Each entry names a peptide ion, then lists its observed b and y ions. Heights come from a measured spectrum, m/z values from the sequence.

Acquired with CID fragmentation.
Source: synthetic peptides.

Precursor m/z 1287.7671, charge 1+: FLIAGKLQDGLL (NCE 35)
374.2438 / 6 b3
417.2344 / 9 y4
445.2809 / 20 b4
502.3024 / 24 b5
545.2930 / 5 y5
630.3973 / 96 b6
658.3770 / 8 y6
743.4814 / 255 b7
786.4720 / 44 y7
843.4935 / 135 y8
871.5400 / 140 b8
914.5306 / 144 y9
986.5670 / 999 b9
1027.6146 / 82 y10
1043.5884 / 80 b10
1140.6987 / 10 y11
1156.6725 / 732 b11

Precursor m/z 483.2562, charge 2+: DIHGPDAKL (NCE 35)
212.1030 / 13 b4^2
229.1183 / 34 b2
260.1969 / 46 y2
272.1605 / 4 y5^2
300.6712 / 4 y6^2
318.1428 / 1 b6^2
331.2340 / 694 y3
353.6614 / 19 b7^2
366.1772 / 315 b3
369.2007 / 999 y7^2
417.7089 / 728 b8^2
423.1987 / 90 b4
446.2609 / 20 y4
520.2514 / 33 b5
543.3137 / 104 y5
600.3351 / 475 y6
635.2784 / 763 b6
706.3155 / 408 b7
737.3940 / 127 y7
834.4105 / 85 b8

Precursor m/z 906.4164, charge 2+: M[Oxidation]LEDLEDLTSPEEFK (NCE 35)
261.1267 / 7 b2
294.1812 / 50 y2
390.1693 / 78 b3
419.2031 / 21 y7^2
423.2238 / 55 y3
505.1963 / 127 b4
533.2586 / 12 y9^2
552.2664 / 86 y4
597.7798 / 11 y10^2
618.2803 / 162 b5
649.3192 / 945 y5
654.3219 / 52 y11^2
711.8354 / 20 y12^2
736.3512 / 999 y6
747.3229 / 209 b6
776.3567 / 91 y13^2
832.8987 / 42 y14^2
837.3989 / 772 y7
862.3499 / 401 b7
950.4829 / 246 y8
975.4340 / 297 b8
1065.5099 / 564 y9
1076.4816 / 452 b9
1163.5137 / 302 b10
1194.5525 / 594 y10
1307.6366 / 165 y11
1389.6090 / 67 b12
1422.6635 / 267 y12
1518.6516 / 93 b13
1551.7061 / 173 y13
1665.7200 / 89 b14

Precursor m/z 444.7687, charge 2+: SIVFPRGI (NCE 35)
132.1019 / 170 y1
189.1234 / 127 y2
201.1234 / 627 b2
295.1765 / 46 y5^2
300.1918 / 124 b3
344.7107 / 176 y6^2
345.2245 / 999 y3
379.2214 / 720 b7^2
401.2527 / 495 y7^2
442.2773 / 2 y4
447.2602 / 1 b4
544.3130 / 35 b5
589.3456 / 273 y5
688.4141 / 821 y6
700.4141 / 75 b6
757.4355 / 702 b7
801.4981 / 7 y7

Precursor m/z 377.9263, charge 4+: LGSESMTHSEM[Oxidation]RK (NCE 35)
147.1128 / 32 y1
171.1128 / 161 b2
193.7688 / 4 y4^3
258.1448 / 22 b3
268.4658 / 3 y6^3
290.1496 / 12 y4^2
302.1483 / 36 y7^3
303.2139 / 25 y2
345.8285 / 63 y8^3
387.1874 / 15 b4
402.1951 / 45 y6^2
417.8534 / 132 y10^3
422.1869 / 58 b8^2
446.8641 / 747 y11^3
450.2493 / 24 y3
452.7189 / 142 y7^2
454.8641 / 176 b12^3
465.7029 / 999 b9^2
465.8712 / 999 y12^3
474.2195 / 21 b5
518.2391 / 132 y8^2
530.2242 / 42 b10^2
561.7552 / 569 y9^2
579.2919 / 4 y4
603.7419 / 9 b11^2
626.2764 / 348 y10^2
669.7925 / 7 y11^2
803.3829 / 3 y6

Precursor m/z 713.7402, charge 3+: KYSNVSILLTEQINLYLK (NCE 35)
212.1337 / 2 y3^2
247.1239 / 15 b4^2
260.1969 / 228 y2
292.1656 / 12 b2
340.1741 / 22 b6^2
379.1976 / 17 b3
382.2393 / 15 y6^2
396.7162 / 34 b7^2
423.2602 / 619 y3
446.2686 / 57 y7^2
453.2582 / 158 b8^2
493.2405 / 35 b4
509.8002 / 165 b9^2
536.3442 / 222 y4
560.3240 / 116 b10^2
561.3137 / 235 y9^2
592.3090 / 184 b5
617.8557 / 152 y10^2
624.8453 / 168 b11^2
650.3872 / 704 y5
674.3978 / 172 y11^2
679.3409 / 70 b6
688.8746 / 449 b12^2
745.4167 / 400 b13^2
763.4713 / 463 y6
774.4558 / 80 y13^2
792.4250 / 295 b7
802.4381 / 327 b14^2
858.9802 / 870 b15^2
891.5298 / 503 y7
905.5091 / 275 b8
924.5275 / 51 y16^2
940.5118 / 746 b16^2
997.0539 / 999 b17^2
1018.5931 / 197 b9
1020.5724 / 298 y8
1119.6409 / 52 b10
1121.6201 / 288 y9
1234.7042 / 60 y10
1248.6835 / 27 b11
1347.7882 / 11 y11
1376.7421 / 4 b12
1460.8723 / 2 y12
1489.8260 / 3 b13

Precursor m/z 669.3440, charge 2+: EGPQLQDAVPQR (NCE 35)
284.1241 / 1 b3
303.1775 / 6 y2
343.1850 / 1 y6^2
400.2303 / 999 y3
407.2143 / 1 y7^2
412.1827 / 6 b4
463.7563 / 1 y8^2
499.2987 / 88 y4
525.2667 / 27 b5
570.3358 / 50 y5
576.3120 / 89 y10^2
604.8228 / 7 y11^2
653.3253 / 24 b6
685.3628 / 80 y6
768.3522 / 21 b7
813.4213 / 120 y7
839.3893 / 30 b8
926.5054 / 42 y8
938.4578 / 391 b9
1035.5105 / 2 b10
1054.5640 / 2 y9
1151.6167 / 1 y10
1163.5691 / 11 b11
1208.6382 / 24 y11

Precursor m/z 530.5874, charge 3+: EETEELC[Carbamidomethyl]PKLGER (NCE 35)
175.1190 / 21 y1
181.0951 / 1 y3^2
237.6372 / 5 y4^2
259.0925 / 46 b2
301.6847 / 4 y5^2
304.1616 / 6 y2
350.2110 / 178 y6^2
360.1401 / 79 b3
361.1830 / 27 y3
430.2263 / 646 y7^2
474.2671 / 31 y4
486.7684 / 999 y8^2
489.1827 / 12 b4
551.2897 / 694 y9^2
558.7475 / 6 b9^2
602.3621 / 20 y5
615.8110 / 406 y10^2
618.2253 / 16 b5
666.3348 / 231 y11^2
699.4148 / 12 y6
708.3216 / 10 b12^2
730.8561 / 26 y12^2
731.3094 / 15 b6
859.4454 / 7 y7
891.3400 / 3 b7
972.5295 / 1 y8
988.3928 / 2 b8
1460.7050 / 1 y12

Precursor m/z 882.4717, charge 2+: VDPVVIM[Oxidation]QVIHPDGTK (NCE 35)
248.1605 / 2 y2
305.1819 / 54 y3
312.1554 / 19 b3
411.2238 / 66 b4
420.2089 / 47 y4
510.2922 / 133 b5
517.2617 / 404 y5
571.2872 / 70 y10^2
623.3763 / 107 b6
624.3445 / 24 b11^2
627.8292 / 17 y11^2
654.3206 / 272 y6
672.8708 / 38 b12^2
677.3634 / 72 y12^2
726.8976 / 39 y13^2
730.3843 / 10 b13^2
758.8951 / 53 b14^2
767.4046 / 371 y7
770.4117 / 90 b7
775.4240 / 999 y14^2
809.4189 / 92 b15^2
832.9374 / 62 y15^2
866.4730 / 150 y8
898.4703 / 48 b8
994.5316 / 117 y9
997.5387 / 121 b9
1110.6228 / 131 b10
1141.5670 / 201 y10
1247.6816 / 295 b11
1254.6511 / 241 y11
1344.7344 / 14 b12
1353.7195 / 75 y12
1452.7880 / 20 y13
1459.7614 / 89 b13
1516.7828 / 6 b14
1549.8407 / 5 y14
1617.8304 / 20 b15

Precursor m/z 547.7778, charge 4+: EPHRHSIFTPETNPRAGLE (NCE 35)
148.0604 / 1 y1
174.0924 / 1 b4^3
219.7787 / 1 b5^3
227.1026 / 17 b2
260.6350 / 1 b4^2
261.1445 / 31 y2
273.1557 / 8 y5^2
286.4841 / 1 b7^3
318.1660 / 13 y3
321.6821 / 304 y6^2
329.1644 / 6 b5^2
335.5069 / 1 b8^3
364.1616 / 6 b3
369.1894 / 7 b9^3
378.7036 / 160 y7^2
389.2031 / 117 y4
401.5403 / 20 b10^3
429.2225 / 252 b7^2
429.2274 / 252 y8^2
444.5546 / 115 b11^3
493.7487 / 21 y9^2
516.2514 / 93 b13^3
520.2626 / 19 b4
542.2751 / 2 y10^2
545.3042 / 1 y5
553.2805 / 77 b9^2
624.3151 / 136 b16^3
642.3569 / 999 y6
654.6696 / 31 y17^3
657.3216 / 111 b5
666.3282 / 834 b11^2
666.3331 / 834 y12^2
687.0204 / 151 y18^3
716.8521 / 266 b12^2
722.8752 / 6 y13^2
744.3536 / 5 b6
756.3999 / 237 y7
766.3912 / 53 y14^2
773.8735 / 255 b13^2
822.3999 / 2 b14^2
834.9207 / 4 y15^2
857.4377 / 43 b7
857.4476 / 43 y8
900.4504 / 2 b15^2
935.9690 / 1 b16^2
964.4797 / 2 b17^2
981.5007 / 2 y17^2
986.4902 / 4 y9
1004.5061 / 1 b8
1021.0217 / 1 b18^2
1083.5430 / 1 y10
1105.5537 / 1 b9
1331.6492 / 1 b11
1331.6591 / 1 y12